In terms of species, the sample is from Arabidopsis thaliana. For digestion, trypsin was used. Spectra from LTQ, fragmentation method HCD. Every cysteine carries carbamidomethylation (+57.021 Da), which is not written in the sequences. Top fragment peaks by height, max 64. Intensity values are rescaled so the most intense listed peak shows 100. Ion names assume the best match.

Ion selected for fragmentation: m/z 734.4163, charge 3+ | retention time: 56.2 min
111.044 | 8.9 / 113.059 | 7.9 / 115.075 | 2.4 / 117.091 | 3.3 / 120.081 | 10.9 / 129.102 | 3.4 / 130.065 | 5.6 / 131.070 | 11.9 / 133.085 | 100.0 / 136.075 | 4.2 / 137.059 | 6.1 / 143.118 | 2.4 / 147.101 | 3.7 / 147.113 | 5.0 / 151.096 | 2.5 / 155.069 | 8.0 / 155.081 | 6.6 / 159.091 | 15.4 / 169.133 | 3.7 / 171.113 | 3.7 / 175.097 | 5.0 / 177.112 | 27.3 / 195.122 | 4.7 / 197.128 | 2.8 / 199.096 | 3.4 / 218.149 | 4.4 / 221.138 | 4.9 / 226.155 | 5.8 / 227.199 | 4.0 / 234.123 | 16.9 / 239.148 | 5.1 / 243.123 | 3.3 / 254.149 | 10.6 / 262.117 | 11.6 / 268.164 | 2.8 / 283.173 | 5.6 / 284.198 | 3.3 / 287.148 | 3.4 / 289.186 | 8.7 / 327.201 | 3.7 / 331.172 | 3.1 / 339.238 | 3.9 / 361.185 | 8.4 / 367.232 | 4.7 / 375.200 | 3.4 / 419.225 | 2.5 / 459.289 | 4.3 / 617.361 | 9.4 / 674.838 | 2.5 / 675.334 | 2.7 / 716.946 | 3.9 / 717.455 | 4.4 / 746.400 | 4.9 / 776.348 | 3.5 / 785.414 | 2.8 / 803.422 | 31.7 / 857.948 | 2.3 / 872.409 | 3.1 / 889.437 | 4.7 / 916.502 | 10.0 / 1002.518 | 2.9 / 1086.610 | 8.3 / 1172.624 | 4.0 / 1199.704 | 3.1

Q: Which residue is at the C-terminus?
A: K, lysine.

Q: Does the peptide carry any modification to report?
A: Modifications to report: none.

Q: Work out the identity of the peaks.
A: 147.11 (y1) | 218.15 (y2) | 289.19 (y3) | 459.29 (y5) | 617.36 (y7) | 746.40 (y8) | 803.42 (y9) | 916.50 (y10) | 1086.61 (y12) | 1199.70 (y13) | 262.12 (b2) | 361.19 (b3) | 776.35 (b7) | 889.44 (b8) | 1002.52 (b9) | 1172.62 (b11) | 129.10 (y1-H2O) | 785.41 (y9-H2O) | 872.41 (b8-NH3) | 234.12 (a2) | 284.20 (internal LLG) | 120.08 (immonium F)

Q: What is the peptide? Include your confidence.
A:
1) NFVGTEQILLGLIGEGTGIAAK	0.90

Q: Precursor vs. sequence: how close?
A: Using the theoretical m/z of 734.4107, one obtains an error of +7.6 ppm.

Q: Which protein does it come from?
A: Chaperone protein ClpC1, chloroplastic (CLPC1, Q9FI56), residues 119 to 140 (not unique: other genes encoding it, 4).

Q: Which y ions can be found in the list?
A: y1, y2, y3, y5, y7, y8, y9, y10, y12 and y13.